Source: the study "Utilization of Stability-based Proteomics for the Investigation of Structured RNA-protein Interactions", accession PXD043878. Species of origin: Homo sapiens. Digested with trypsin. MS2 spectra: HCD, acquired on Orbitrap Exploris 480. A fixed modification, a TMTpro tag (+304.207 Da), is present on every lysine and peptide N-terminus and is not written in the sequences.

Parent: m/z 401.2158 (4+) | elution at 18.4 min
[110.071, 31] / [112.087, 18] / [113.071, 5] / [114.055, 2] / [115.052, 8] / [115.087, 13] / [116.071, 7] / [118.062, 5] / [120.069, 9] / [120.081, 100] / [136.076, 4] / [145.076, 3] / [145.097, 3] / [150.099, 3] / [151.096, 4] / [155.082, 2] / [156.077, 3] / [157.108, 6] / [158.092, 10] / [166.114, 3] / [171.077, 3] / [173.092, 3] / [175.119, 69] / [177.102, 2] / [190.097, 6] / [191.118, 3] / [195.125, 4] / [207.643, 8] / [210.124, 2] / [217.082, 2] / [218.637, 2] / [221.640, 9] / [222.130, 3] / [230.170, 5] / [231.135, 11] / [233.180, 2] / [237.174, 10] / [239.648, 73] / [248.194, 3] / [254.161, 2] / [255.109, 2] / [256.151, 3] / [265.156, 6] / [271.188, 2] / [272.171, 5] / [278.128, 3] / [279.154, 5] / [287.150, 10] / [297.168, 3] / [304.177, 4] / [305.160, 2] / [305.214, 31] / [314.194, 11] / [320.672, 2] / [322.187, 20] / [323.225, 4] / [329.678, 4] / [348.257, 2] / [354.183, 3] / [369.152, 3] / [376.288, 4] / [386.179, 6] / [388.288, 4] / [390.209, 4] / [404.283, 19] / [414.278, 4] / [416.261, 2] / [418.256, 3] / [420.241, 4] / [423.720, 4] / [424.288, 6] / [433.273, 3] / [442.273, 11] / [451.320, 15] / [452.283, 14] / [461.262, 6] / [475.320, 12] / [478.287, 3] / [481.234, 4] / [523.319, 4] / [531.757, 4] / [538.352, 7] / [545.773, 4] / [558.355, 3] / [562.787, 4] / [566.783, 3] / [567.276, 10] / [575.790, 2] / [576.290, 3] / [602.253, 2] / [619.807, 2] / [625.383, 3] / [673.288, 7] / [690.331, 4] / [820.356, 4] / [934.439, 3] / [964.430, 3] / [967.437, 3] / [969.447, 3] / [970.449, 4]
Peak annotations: [(120.081, "imm(F)"), (239.648, "y3^2"), (175.119, "y1"), (305.214, "cleaved tag"), (112.087, "imm(R-NH3)"), (452.283, "b1"), (314.194, "y2-NH3"), (231.135, "y3-NH3^2"), (567.276, "y9-NH3^2"), (158.092, "y1-NH3"), (424.288, "a1"), (461.262, "y3-NH3"), (157.108, "y1-H2O"), (386.179, "internal DRN"), (531.757, "y8-NH3^2"), (523.319, "b2"), (562.787, "b7^2"), (423.720, "y6-NH3^2"), (690.331, "y5-NH3"), (481.234, "y7-NH3^2"), (304.177, "internal FR"), (478.287, "y3"), (166.114, "y2^2"), (576.290, "y4-NH3"), (354.183, "y5^2"), (145.097, "internal AT-CO"), (566.783, "y9-H2O^2"), (173.092, "internal AT"), (575.790, "y9^2"), (155.082, "internal AT-H2O"), (217.082, "internal TD")]
Ranked matches:
* FATDRNDFRR (0.98)
Calculated monoisotopic mass: 1600.8395 Da | Share of listed intensity explained: 53% | Bonds covered: 6 of 9 | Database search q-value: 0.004 | Protein match: Mitochondrial import receptor subunit TOM6 homolog (TOMM6, Q96B49) | Protein positions: 34-43 | Organism: Homo sapiens | Measured neutral mass: 1600.834 Da | Stretches of unproven order: T3-R5, N6-D7